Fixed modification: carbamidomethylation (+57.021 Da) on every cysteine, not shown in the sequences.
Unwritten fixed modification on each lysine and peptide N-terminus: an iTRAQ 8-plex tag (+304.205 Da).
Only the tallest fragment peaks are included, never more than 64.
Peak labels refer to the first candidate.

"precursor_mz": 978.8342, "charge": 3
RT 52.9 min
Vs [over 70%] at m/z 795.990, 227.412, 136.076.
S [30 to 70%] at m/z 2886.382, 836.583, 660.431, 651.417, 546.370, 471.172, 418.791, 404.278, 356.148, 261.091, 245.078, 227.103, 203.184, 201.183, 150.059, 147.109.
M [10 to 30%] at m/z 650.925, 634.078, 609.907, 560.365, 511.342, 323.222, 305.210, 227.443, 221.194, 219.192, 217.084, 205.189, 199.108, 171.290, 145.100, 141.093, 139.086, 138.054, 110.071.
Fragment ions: 795.990 is b10^2+, 136.076 is imm Y, 471.172 is internal PEED, 660.431 is b7^2+, 404.278 is b1, 356.148 is internal PEE, 836.583 is b2, 418.791 is b2^2+, 261.091 is y2-H2O, 150.059 is y1, 609.907 is b6^2+
Hits:
#1 VKPSVVTVGDFPEEDYGLDEM | good
Mods: only the fixed ones | Molecular formula: C117[13C]14H204N28[15N]2O43S | Theoretical neutral mass: 2933.4830 Da | Precursor mass error: -0.7 ppm | Backbone bonds with an ion: 6 of 20 | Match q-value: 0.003 | Protein match: Tubulin-folding cofactor B (TBCB, A0A452FXK6) | Position in protein: 224-244 | Specificity: one end was not made by the enzyme | Residues whose order the peaks leave open: P3-V6, V8-D10, F11-E20

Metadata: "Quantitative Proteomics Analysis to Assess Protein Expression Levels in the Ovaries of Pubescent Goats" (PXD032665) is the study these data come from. The sample analysed here came from Capra hircus. Sample conditions: strain: Anhui white goat; material: ovary; itraq mix: prepubertal and pubertal ovaries. Proteolytic enzyme: trypsin. Measurements were performed with Q Exactive HF as the instrument.